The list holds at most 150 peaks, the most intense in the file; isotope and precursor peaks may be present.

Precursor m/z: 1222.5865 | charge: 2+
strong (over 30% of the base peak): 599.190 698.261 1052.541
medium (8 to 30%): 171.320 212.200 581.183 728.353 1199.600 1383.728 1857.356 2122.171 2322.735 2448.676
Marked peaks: 728.353 = y6 | 1052.541 = y9 | 1199.600 = y10 | 1383.728 = y12 | 599.190 = b5 | 698.261 = b6 | 581.183 = b5-H2O
Best match: (-17.03)-QQDEDVLSYALFPQVATDFFK
Certainty: 90%
Mods: cyclisation to pyroglutamate on the N-terminus
Formula: C114H162N24O36
Precursor mass error: +0.0 ppm
Intensity explained: 73%
Bond coverage: 6 of 20
Precursor neutral mass: 2443.158 Da

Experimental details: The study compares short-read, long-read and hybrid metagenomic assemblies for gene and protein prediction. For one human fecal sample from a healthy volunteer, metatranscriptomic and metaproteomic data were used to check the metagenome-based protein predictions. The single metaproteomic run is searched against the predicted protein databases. Recorded for this sample: organism: human gut metagenome; material: feces; clinical group: healthy; extract: protein fraction from sequential DNA/RNA/protein extraction, in-gel tryptic digest. Protein cleavage by trypsin. Tandem mass spectra were obtained on Q Exactive HF.